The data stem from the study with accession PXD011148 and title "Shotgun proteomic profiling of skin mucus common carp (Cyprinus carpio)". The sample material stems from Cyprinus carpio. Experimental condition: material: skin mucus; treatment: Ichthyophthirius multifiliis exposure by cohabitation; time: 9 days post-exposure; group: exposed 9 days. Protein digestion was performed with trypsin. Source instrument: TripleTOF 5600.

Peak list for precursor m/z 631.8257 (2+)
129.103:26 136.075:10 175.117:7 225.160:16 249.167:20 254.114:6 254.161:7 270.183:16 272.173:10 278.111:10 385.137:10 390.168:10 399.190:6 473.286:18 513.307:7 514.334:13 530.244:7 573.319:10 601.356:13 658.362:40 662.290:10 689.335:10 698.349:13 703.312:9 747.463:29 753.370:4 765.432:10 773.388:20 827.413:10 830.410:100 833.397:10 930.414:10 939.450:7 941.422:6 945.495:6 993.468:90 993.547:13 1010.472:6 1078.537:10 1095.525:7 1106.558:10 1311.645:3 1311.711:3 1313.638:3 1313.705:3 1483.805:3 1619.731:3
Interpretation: GVLYGDGQNLAR [99%]
Mods: none
Chemical formula: C54H87N17O18
Share of listed intensity explained: 50%
Bond coverage: 7 of 11
Measured neutral mass: 1261.637 Da
Assignments: [(129.103, "a2"), (136.075, "immonium Y"), (175.117, "y1"), (270.183, "b3"), (473.286, "y4"), (658.362, "y6"), (773.388, "y7"), (830.410, "y8"), (993.468, "y9"), (1106.558, "y10")]